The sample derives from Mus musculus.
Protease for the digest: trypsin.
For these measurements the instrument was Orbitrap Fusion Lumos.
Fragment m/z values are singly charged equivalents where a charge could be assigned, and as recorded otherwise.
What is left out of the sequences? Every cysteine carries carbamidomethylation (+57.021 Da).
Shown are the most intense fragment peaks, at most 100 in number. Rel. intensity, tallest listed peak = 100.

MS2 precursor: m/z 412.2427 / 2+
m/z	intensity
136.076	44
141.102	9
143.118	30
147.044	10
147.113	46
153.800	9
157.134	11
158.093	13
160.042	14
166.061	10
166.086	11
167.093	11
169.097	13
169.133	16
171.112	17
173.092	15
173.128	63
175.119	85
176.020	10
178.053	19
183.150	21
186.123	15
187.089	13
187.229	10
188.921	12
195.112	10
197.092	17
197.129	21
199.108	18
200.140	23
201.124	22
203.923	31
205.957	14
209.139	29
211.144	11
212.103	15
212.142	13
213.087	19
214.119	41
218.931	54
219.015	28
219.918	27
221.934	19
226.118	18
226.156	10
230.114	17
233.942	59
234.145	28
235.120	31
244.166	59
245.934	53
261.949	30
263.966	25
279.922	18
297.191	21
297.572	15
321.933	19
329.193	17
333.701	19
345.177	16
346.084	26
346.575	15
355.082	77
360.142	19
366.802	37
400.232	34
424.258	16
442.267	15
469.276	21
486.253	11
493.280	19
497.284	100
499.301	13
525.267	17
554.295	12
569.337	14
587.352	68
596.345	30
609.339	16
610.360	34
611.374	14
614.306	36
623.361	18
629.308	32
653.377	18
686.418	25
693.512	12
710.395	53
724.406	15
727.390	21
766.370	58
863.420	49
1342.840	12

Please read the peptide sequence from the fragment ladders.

Neutral precursor mass: 822.471 Da, from m/z 412.2427 at charge 2+.

y series (read from the C-terminus; start 19.018, water plus a proton):
y1 175.119: +156.101 = R
y3 400.232: +225.113 = a gap, perhaps P + Q
y4 497.284: +97.052 = P
y5 610.360: +113.076 = L/I
y6 724.406: +114.046 = N
From the last y ion up to MH+: 99.07 = V

Beginning at a proton (1.007), read the b ions from the N-terminus:
b2 214.119: +213.112 = a gap, perhaps G + R, or N + V
b4 424.258: +210.139 = a gap, perhaps L/I + P
Last b ion to whole peptide (MH+, less water): 381.21 = unidentified residues

These steps get as far as VNLP{225.113}R, leaving the gaps open. L stands for leucine or isoleucine, which have the same mass.

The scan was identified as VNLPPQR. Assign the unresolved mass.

225.113 = PQ (calculated 225.111)
The peptide's calculated mass is 822.471 Da.

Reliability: 95%
Labelled peaks: y1-NH3 = 158.093, y1 = 175.119, a2 = 186.123, b2-NH3 = 197.092, b2 = 214.119, y3 = 400.232, b4 = 424.258, y4 = 497.284, y5 = 610.360, y6 = 724.406